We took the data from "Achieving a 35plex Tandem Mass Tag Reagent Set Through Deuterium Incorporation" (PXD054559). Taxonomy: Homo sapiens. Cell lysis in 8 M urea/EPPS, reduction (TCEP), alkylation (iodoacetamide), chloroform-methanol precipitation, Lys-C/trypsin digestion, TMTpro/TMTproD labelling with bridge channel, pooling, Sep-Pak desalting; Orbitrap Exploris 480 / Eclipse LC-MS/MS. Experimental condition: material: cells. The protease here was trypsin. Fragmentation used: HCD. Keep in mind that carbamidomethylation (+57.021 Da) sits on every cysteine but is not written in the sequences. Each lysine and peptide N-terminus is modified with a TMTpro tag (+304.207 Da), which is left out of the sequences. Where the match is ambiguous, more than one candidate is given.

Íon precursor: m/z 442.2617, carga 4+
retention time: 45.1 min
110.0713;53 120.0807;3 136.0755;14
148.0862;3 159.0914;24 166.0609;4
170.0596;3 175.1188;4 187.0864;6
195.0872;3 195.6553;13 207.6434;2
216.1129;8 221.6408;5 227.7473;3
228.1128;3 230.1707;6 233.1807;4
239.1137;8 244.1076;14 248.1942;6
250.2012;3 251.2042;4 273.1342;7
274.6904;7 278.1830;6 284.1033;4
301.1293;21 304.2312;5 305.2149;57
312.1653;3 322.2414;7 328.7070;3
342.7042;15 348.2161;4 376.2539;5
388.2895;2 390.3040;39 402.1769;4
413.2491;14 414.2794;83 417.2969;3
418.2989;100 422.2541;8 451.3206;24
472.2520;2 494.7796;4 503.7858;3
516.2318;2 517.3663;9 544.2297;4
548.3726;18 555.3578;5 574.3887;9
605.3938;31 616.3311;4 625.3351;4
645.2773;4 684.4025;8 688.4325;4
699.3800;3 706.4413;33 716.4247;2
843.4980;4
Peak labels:
m/z 451.3206: y1+
m/z 548.3726: y2+
m/z 274.6904: y2++
m/z 605.3938: y3+
m/z 706.4413: y4+
m/z 843.4980: y5+
m/z 422.2541: y5++
m/z 503.7858: y6++
m/z 625.3351: y8++
m/z 418.2989: b1+
m/z 517.3663: b2+
m/z 574.3887: b3+
m/z 688.4325: y4-H2O+
m/z 413.2491: y5-H2O++
m/z 494.7796: y6-H2O++
m/z 616.3311: y8-H2O++
m/z 390.3040: a1+
m/z 216.1129: internal GW-CO
m/z 239.1137: internal HT
m/z 244.1076: internal GW
m/z 273.1342: internal YH-CO
m/z 301.1293: internal YH
m/z 402.1769: internal YHT
m/z 544.2297: internal GWYH
m/z 110.0713: immonium H
m/z 136.0755: immonium Y
m/z 159.0914: immonium W
m/z 305.2149: cleaved tag
Call: IVGWYHTGPK (99%)
PTMs: only the fixed ones
Precursor mass error: +0.3 ppm
Backbone bonds with an ion: 9 of 9
Organism: Homo sapiens
Neutral mass: 1765.018 Da
Order not shown by the fragments: none